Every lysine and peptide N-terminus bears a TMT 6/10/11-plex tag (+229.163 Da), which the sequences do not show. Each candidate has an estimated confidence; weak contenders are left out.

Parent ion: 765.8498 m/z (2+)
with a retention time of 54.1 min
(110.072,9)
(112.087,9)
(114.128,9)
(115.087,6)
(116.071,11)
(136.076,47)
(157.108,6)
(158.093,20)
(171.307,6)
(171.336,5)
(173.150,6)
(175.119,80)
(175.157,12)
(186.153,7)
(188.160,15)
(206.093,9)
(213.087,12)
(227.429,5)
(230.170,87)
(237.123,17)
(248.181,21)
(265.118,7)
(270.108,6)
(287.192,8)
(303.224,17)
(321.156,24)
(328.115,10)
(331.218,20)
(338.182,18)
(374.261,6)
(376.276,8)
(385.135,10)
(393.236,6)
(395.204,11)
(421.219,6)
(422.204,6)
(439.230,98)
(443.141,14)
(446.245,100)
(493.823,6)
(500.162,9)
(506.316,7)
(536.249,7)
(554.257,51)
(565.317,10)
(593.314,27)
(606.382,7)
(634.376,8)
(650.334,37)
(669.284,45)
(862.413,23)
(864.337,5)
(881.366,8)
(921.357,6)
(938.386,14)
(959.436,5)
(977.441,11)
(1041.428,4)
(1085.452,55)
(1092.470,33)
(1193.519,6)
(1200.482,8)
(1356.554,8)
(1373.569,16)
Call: TDFGPDDDTYR (very high, 99%)
PTMs: only the fixed ones
Molecular formula: C63[13C]4H96N15[15N]O25
Error: +0.9 ppm
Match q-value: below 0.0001
Organism: Homo sapiens
Marked peaks: y1 (175.119), y2 (338.182), y3 (439.230), y4 (554.257), y5 (669.284), y7 (881.366), y8 (938.386), y9 (1085.452), y10 (1200.482), b1 (331.218), b2 (446.245), b3 (593.314), b4 (650.334), b6 (862.413), b7 (977.441), b8 (1092.470), b9 (1193.519), y1-H2O (157.108), y1-NH3 (158.093), y2-NH3 (321.156), y3-H2O (421.219), y3-NH3 (422.204), y4-H2O (536.249), y7-NH3 (864.337), y8-NH3 (921.357), b7-H2O (959.436), a1 (303.224), a3 (565.317), int(PD) (213.087), int(TY-CO) (237.123), int(TY) (265.118), int(GPD) (270.108), int(PDD) (328.115), int(GPDD) (385.135), int(PDDD) (443.141), R-NH3 immonium (112.087), Y immonium (136.076), whole tag (230.170)

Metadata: The biological source of the sample is Homo sapiens. Peptides were generated by digestion with trypsin. MS instrument: LTQ Orbitrap | fragmentation: HCD.